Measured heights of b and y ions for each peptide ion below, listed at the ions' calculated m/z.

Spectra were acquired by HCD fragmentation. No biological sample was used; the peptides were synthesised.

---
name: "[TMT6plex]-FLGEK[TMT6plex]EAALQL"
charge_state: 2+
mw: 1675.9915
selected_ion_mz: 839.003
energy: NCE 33
mz: [260.160, 373.245, 377.239, 490.323, 517.326, 547.344, 581.847, 617.366, 652.884, 676.387, 709.426, 773.456, 1001.619, 1033.645, 1130.662, 1162.687, 1187.683, 1233.724, 1300.767, 1304.761, 1417.846]
ab: [70, 20, 180, 140, 50, 30, 220, 320, 780, 80, 870, 1000, 50, 20, 10, 30, 70, 30, 60, 60, 40]
label: ["y2", "y3", "b1", "b2", "b5 2+", "b3", "b6 2+", "b7 2+", "b8 2+", "b4", "b9 2+", "b10 2+", "y7", "b5", "y8", "b6", "y9", "b7", "y10", "b8", "b9"]

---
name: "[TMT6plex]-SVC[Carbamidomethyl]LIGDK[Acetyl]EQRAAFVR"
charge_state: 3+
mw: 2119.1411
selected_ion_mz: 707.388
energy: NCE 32
mz: [175.119, 274.187, 317.202, 416.271, 424.248, 563.330, 573.823, 576.301, 631.336, 689.385, 779.416, 802.469, 850.454, 852.946, 859.491, 902.480, 923.988, 973.522, 974.518, 1273.666]
ab: [340, 30, 90, 60, 320, 70, 1000, 150, 40, 270, 90, 130, 160, 120, 40, 80, 300, 220, 400, 50]
label: ["y1", "y2", "b1", "b2", "y7 2+", "y5", "y9 2+", "b3", "y10 2+", "b4", "b11 2+", "b5", "b13 2+", "y14 2+", "b6", "y15 2+", "b14 2+", "b15 2+", "b7", "b9"]

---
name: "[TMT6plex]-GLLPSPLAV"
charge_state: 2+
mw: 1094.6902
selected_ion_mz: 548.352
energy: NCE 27
mz: [118.086, 189.123, 302.207, 399.260, 513.360, 583.345, 610.413, 696.429, 697.445, 907.581, 978.619]
ab: [50, 330, 10, 260, 420, 60, 20, 40, 1000, 360, 70]
label: ["y1", "y2", "y3", "y4", "b3", "y6", "b4", "y7", "b5", "b7", "b8"]

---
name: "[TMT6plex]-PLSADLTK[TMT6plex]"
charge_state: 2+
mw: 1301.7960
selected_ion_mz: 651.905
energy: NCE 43
mz: [327.223, 376.276, 440.307, 477.323, 527.339, 590.407, 598.376, 705.434, 713.403, 776.472, 826.487, 863.504, 927.535, 976.588]
ab: [120, 880, 660, 550, 470, 660, 140, 160, 1000, 110, 140, 160, 50, 60]
label: ["b1", "y1", "b2", "y2", "b3", "y3", "b4", "y4", "b5", "y5", "b6", "y6", "b7", "y7"]

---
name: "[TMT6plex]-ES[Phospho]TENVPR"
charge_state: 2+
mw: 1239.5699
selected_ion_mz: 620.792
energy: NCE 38
mz: [175.119, 272.172, 359.213, 371.240, 485.283, 526.211, 614.326, 715.373, 756.301, 870.344, 969.413]
ab: [940, 1000, 450, 190, 610, 100, 140, 400, 100, 360, 190]
label: ["y1", "y2", "b1", "y3", "y4", "b2", "y5", "y6", "b4", "b5", "b6"]

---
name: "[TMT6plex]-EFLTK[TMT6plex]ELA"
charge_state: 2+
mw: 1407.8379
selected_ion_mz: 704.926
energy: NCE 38
mz: [359.213, 506.281, 539.339, 603.860, 619.365, 660.402, 689.440, 720.413, 790.487, 903.571, 1050.640, 1206.714]
ab: [720, 420, 260, 1000, 340, 400, 190, 210, 250, 170, 290, 10]
label: ["b1", "b2", "b5 2+", "b6 2+", "b3", "b7 2+", "y4", "b4", "y5", "y6", "y7", "b6"]

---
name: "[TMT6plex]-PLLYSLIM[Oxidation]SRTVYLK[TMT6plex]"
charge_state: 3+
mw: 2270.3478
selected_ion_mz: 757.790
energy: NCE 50
mz: [327.223, 376.276, 440.307, 489.360, 504.824, 553.391, 652.423, 716.454, 751.492, 803.486, 852.539, 916.570]
ab: [90, 1000, 710, 310, 70, 570, 220, 270, 160, 390, 110, 100]
label: ["b1", "y1", "b2", "y2", "y6 2+", "b3", "y3", "b4", "y4", "b5", "y5", "b6"]

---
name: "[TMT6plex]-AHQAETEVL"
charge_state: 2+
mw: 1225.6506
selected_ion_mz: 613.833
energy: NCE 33
mz: [132.102, 231.170, 301.207, 319.185, 383.706, 434.230, 438.266, 498.751, 548.285, 566.325, 637.362, 766.405, 867.452, 996.495]
ab: [40, 120, 20, 210, 510, 410, 140, 1000, 160, 140, 120, 140, 40, 130]
label: ["y1", "y2", "b1", "b4 2+", "b5 2+", "b6 2+", "b2", "b7 2+", "b8 2+", "b3", "b4", "b5", "b6", "b7"]

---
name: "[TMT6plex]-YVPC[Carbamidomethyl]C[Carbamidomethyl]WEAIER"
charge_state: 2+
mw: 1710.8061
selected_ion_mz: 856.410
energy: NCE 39
mz: [175.119, 304.162, 393.234, 417.246, 488.283, 492.302, 610.763, 617.325, 749.385, 803.405, 909.416, 963.435, 1095.495, 1123.466, 1220.519, 1224.538, 1319.587]
ab: [370, 40, 1000, 30, 200, 480, 30, 70, 70, 60, 110, 50, 50, 40, 370, 20, 80]
label: ["y1", "y2", "b1", "y3", "y4", "b2", "y9 2+", "y5", "b4", "y6", "b5", "y7", "b6", "y8", "y9", "b7", "y10"]

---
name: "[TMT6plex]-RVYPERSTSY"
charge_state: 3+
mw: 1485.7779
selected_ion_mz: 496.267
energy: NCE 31
mz: [182.081, 193.639, 243.174, 269.113, 324.705, 420.198, 437.753, 613.294, 653.359, 742.337, 839.389, 1002.453, 1101.521]
ab: [650, 250, 75, 350, 200, 175, 200, 150, 125, 100, 1000, 175, 100]
label: ["y1", "b1 2+", "b2 2+", "y2", "b3 2+", "y7 2+", "b5 2+", "y5", "b9 2+", "y6", "y7", "y8", "y9"]

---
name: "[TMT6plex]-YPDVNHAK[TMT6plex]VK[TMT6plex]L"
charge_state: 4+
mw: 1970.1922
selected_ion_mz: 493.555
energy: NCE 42
mz: [132.102, 385.266, 393.234, 423.280, 461.931, 473.347, 478.245, 489.360, 490.286, 508.865, 513.764, 526.996, 577.395, 588.428, 605.313, 634.416, 704.382, 818.425, 945.686]
ab: [10, 90, 740, 10, 10, 410, 40, 220, 20, 710, 20, 20, 200, 140, 1000, 70, 140, 190, 10]
label: ["y1", "y6 3+", "b1", "y7 3+", "b8 3+", "y4 2+", "b6 2+", "y2", "b2", "y5 2+", "b7 2+", "y10 3+", "y6 2+", "y3", "b3", "y7 2+", "b4", "b5", "y4"]